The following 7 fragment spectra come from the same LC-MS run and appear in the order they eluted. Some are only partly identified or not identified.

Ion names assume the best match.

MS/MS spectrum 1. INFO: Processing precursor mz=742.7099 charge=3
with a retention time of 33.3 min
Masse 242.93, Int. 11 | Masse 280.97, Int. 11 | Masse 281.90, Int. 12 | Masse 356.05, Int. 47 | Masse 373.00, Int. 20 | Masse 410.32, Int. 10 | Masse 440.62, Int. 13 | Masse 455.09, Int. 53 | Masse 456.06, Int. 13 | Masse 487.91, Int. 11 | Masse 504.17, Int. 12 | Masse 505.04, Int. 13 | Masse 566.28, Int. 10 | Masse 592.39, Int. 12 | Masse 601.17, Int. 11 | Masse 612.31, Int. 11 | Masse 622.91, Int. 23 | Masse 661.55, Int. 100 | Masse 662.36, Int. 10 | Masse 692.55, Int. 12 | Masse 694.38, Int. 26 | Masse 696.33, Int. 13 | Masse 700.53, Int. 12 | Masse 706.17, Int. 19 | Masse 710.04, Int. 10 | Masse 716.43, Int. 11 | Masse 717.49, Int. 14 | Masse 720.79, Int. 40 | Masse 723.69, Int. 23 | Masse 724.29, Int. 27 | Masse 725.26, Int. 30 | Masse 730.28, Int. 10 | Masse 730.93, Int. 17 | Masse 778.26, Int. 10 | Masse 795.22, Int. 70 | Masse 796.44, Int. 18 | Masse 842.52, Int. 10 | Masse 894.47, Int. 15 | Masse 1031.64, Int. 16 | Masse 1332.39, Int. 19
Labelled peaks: 795.22 (y7), 894.47 (y8 +V), 504.17 (y9++ +L), 622.91 (y18+++), 661.55 (y19+++ +D), 1332.39 (b13), 716.43 (b14++ +V), 242.93 (y2-H2O), 725.26 (y14-H2O++), 601.17 (b12-H2O++), 487.91 (b9++ or a4), 778.26 (y7-NH3 or y15++)
Leading candidate: EDDRGVSQSSSALVPRPSPNK - 0.90

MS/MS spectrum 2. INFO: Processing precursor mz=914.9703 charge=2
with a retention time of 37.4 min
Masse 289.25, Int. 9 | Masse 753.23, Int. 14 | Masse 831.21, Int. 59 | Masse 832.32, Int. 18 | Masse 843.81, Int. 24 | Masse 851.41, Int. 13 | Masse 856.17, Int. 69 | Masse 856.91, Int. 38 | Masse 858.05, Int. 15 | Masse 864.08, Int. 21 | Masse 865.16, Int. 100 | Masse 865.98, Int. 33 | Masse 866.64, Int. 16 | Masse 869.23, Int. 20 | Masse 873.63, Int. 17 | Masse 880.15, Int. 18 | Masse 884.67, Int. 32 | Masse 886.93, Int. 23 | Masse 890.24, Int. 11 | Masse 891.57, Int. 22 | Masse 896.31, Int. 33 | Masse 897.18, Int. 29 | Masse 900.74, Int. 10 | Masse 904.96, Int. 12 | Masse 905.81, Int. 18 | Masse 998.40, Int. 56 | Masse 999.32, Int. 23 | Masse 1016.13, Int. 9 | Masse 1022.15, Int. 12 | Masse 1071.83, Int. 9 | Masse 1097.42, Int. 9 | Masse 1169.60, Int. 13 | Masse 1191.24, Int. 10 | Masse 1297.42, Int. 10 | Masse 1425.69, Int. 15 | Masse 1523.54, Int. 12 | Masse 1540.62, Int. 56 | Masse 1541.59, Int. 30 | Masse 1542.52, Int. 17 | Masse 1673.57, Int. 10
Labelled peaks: 289.25 (y3 +GGR), 831.21 (y8), 998.40 (b8), 1097.42 (b9 +V), 1425.69 (b12 +AQE), 1540.62 (b13 +D), 1523.54 (b13-NH3), 905.81 (precursor-H2O++), 832.32 (y8 isotope), 999.32 (b8 isotope), 1541.59 (b13 isotope)
Leading candidate: RHILIYSDVAQEDGGR - 0.90

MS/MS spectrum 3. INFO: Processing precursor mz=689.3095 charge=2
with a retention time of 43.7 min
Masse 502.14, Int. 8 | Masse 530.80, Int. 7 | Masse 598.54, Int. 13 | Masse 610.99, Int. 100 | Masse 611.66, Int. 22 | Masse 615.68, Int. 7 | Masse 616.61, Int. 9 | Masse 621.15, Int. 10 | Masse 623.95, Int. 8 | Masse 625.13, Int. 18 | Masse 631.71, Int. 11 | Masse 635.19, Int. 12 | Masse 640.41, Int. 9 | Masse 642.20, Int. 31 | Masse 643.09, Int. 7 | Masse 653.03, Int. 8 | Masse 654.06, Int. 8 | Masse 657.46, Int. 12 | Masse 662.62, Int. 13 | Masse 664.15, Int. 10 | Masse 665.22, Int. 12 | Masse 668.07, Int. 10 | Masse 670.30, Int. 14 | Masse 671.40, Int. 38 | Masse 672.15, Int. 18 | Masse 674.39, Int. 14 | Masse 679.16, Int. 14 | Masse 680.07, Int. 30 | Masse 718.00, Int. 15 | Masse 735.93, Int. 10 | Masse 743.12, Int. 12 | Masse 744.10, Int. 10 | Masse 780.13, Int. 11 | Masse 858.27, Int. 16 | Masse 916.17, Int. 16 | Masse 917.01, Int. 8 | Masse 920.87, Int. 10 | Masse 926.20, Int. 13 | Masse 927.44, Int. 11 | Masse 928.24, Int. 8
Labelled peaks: 642.20 (y5), 743.12 (y6 +T), 858.27 (y7 +D), 615.68 (y11++), 635.19 (b6), 502.14 (b5-H2O), 680.07 (precursor-H2O++), 643.09 (y5 isotope)
Leading candidate: M[+15.9949]DGTVDTPPC[+57.0215]LR - 0.60

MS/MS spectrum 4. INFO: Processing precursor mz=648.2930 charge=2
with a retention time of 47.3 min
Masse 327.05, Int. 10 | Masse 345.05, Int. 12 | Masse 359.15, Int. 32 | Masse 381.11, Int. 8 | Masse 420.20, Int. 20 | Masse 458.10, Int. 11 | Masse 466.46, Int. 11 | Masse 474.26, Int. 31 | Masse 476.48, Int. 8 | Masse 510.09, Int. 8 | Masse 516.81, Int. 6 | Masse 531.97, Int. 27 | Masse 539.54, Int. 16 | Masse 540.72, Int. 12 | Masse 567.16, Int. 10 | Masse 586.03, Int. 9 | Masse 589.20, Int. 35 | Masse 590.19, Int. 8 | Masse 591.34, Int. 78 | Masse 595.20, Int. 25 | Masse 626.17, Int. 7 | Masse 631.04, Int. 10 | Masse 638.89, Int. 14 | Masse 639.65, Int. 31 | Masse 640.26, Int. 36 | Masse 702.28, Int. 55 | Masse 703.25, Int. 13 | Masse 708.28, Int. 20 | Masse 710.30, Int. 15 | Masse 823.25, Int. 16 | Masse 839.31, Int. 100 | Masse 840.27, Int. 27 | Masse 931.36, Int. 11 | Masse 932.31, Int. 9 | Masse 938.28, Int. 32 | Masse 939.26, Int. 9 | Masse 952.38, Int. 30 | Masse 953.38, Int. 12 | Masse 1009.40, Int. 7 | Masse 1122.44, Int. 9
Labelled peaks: 381.11 (y3 +SFK), 510.09 (y4 +E), 710.30 (y6 +SL), 458.10 (b5), 586.03 (b6 +Q), 639.65 (precursor-H2O++), 640.26 (precursor-NH3++)
Leading candidate: [-17.0265]-QDSSGQSLESFK - 0.90

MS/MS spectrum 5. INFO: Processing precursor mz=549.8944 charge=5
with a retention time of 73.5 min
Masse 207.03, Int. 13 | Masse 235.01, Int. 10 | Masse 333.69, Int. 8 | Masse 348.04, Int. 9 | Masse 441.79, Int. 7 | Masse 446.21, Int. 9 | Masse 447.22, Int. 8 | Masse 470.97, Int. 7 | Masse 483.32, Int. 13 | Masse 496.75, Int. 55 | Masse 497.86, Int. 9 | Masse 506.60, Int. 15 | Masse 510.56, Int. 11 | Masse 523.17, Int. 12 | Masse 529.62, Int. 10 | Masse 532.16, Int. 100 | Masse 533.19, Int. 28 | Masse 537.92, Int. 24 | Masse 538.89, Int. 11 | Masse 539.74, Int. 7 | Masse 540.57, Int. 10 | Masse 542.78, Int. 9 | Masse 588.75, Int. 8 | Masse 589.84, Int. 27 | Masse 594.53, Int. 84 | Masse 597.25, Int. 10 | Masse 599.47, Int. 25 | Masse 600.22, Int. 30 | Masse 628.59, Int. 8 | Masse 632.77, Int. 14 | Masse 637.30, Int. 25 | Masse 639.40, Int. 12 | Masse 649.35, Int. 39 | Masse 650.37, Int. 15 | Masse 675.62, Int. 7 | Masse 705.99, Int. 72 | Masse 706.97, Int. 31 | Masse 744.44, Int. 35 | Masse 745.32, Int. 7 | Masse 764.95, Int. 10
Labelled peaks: 589.84 (y10++), 639.40 (y11++ +V), 744.44 (y13++ +PL), 496.75 (y13+++), 594.53 (y16+++ +PPV), 675.62 (y18+++ +NE), 348.04 (b3 +SLF)
Leading candidate: SLFSSAENEPPVPLVGNWRPPQPVK - 0.90

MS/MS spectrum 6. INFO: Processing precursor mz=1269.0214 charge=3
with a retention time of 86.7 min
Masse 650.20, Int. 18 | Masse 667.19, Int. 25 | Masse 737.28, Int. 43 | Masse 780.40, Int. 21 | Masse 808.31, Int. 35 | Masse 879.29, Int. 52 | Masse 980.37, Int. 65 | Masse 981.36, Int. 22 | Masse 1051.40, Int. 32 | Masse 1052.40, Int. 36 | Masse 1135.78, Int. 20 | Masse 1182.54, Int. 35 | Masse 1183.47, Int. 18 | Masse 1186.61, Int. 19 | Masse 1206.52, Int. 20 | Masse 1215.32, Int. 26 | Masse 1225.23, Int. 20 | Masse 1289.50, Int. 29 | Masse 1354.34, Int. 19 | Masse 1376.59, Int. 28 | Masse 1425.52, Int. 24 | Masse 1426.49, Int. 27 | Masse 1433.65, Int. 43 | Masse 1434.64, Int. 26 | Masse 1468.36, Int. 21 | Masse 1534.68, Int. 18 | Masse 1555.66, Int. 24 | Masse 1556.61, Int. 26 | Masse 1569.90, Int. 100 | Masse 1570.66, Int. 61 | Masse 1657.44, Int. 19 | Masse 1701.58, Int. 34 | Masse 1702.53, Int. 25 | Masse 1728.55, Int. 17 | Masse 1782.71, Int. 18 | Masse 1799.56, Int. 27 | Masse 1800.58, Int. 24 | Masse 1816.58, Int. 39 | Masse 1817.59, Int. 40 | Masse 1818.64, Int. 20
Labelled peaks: 667.19 (y7), 780.40 (y8 +L), 1433.65 (y15), 1534.68 (y16 +T), 1215.32 (y25++), 1289.50 (b14), 1376.59 (b15 +S), 737.28 (b16++ +P), 980.37 (b21++), 1186.61 (b25++), 1569.90 (b33++), 650.20 (y7-NH3), 1701.58 (b36-H2O++), 1206.52 (y25-NH3++ or y25-H2O++), 1434.64 (y15 isotope)
Leading candidate: LPPGVDPAAVTSALSPEGVLSIQATPASAQAQLPSPPAAK - 0.60

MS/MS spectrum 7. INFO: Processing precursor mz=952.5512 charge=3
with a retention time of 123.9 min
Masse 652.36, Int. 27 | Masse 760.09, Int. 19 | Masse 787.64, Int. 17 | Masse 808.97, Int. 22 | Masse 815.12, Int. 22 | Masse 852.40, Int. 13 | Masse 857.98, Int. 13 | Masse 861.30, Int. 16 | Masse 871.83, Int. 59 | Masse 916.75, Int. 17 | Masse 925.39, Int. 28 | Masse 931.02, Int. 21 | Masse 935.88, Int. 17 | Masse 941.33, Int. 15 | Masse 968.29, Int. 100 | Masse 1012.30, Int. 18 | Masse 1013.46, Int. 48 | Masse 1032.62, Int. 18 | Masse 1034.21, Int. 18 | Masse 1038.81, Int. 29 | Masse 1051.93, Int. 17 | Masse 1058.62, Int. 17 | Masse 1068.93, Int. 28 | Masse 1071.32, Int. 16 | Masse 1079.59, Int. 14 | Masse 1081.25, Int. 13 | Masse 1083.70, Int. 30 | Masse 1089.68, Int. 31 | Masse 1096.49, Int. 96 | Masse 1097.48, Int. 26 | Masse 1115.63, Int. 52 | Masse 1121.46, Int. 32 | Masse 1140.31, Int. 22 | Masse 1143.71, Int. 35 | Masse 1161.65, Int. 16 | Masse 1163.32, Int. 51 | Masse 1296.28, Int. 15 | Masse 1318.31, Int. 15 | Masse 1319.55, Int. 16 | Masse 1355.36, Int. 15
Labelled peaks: 787.64 (y7), 1096.49 (y10 +PVI), 941.33 (y17++), 1355.36 (b24++), 1079.59 (y10-NH3), 815.12 (b14-H2O++), 1097.48 (y10 isotope)
Leading candidate: ALDFTQWLMVLKISLPVIGLDELLK - 0.90

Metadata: Proteins were cut into peptides with trypsin. Fragmentation | CID. Fragments were measured at unit resolution, so match them within 0.5 m/z.